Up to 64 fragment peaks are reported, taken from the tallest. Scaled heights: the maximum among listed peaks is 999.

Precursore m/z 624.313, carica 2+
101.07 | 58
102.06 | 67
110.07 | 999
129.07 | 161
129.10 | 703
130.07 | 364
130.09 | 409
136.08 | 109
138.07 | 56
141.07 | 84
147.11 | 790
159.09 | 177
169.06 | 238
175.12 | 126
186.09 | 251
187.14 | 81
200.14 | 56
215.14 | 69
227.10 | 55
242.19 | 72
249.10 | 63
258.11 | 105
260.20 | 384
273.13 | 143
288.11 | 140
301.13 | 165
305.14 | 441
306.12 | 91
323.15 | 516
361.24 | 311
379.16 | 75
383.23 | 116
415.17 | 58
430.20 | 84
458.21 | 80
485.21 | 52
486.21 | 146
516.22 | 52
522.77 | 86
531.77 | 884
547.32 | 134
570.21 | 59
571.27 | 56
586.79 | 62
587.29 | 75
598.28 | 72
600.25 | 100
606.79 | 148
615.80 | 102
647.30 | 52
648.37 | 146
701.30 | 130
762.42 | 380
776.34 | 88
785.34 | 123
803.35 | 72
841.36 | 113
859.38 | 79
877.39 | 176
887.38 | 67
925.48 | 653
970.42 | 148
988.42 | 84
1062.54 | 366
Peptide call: GQHYNTWTLK
Confidence: near certain, 99%
Could also be: none close
Elemental formula: C57H82N16O16
Matched intensity: 79%
Backbone bonds with an ion: 8 of 9
Protein: Epididymal sperm-binding protein 1-like (LOC116287957, A0A6P8HCV8)
Peak assignments: 101.07 is immonium Q, 110.07 is immonium H, 129.10 is y1-H2O, 130.09 is y1-NH3, 136.08 is immonium Y, 147.11 is y1, 159.09 is immonium W, 169.06 is b2-NH3, 186.09 is b2, 187.14 is int. TL-CO, 215.14 is int. TL, 242.19 is y2-H2O, 260.20 is y2, 273.13 is int. HY-CO, 301.13 is int. HY, 305.14 is b3-H2O, 306.12 is b3-NH3, 323.15 is b3, 361.24 is y3, 379.16 is int. YNT, 415.17 is int. HYN, 458.21 is a4, 486.21 is b4, 516.22 is int. HYNT, 522.77 is y8-H2O++, 531.77 is y8++, 547.32 is y4, 586.79 is y9-H2O++, 587.29 is y9-NH3++, 600.25 is b5, 615.80 is precursor-NH3++, 648.37 is y5, 701.30 is b6, 762.42 is y6, 887.38 is b7, 925.48 is y7, 970.42 is b8-H2O, 988.42 is b8, 1062.54 is y8

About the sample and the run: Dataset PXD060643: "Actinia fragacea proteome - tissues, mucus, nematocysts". Organism(s): Actinia fragacea. Digestion of the proteins employed trypsin. The instrument was Q Exactive HF, and the fragmentation method was HCD.